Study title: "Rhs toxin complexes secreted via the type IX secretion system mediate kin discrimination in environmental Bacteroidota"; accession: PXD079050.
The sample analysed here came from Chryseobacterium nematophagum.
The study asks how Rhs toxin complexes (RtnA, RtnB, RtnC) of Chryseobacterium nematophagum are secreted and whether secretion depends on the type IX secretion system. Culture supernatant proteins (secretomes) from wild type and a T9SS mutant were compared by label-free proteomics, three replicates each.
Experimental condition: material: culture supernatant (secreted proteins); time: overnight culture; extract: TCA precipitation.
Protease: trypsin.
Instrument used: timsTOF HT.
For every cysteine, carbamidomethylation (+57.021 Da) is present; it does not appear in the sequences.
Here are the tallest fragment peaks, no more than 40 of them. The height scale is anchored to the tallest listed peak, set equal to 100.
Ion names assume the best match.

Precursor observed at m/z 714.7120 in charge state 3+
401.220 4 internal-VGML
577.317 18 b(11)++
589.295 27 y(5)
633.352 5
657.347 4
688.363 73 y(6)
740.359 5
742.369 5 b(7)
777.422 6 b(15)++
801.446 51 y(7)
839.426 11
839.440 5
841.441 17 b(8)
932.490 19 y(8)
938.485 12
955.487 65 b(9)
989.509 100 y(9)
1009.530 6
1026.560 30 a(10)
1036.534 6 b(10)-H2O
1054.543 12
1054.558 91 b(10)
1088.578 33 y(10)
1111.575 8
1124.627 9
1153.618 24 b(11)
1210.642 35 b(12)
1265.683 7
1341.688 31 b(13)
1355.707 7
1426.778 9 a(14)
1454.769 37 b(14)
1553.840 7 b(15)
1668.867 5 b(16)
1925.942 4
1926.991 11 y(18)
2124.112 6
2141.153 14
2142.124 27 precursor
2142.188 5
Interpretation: SKPKDDAVNVVGMLVDEAVR (secure, 99%)
Modified residues: none
Elemental formula: C91H156N26O31S
Share of listed intensity explained: 86%
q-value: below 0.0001
Observed mass: 2141.114 Da
Order not shown by the fragments: S1-K2, P3-A7, E17-R20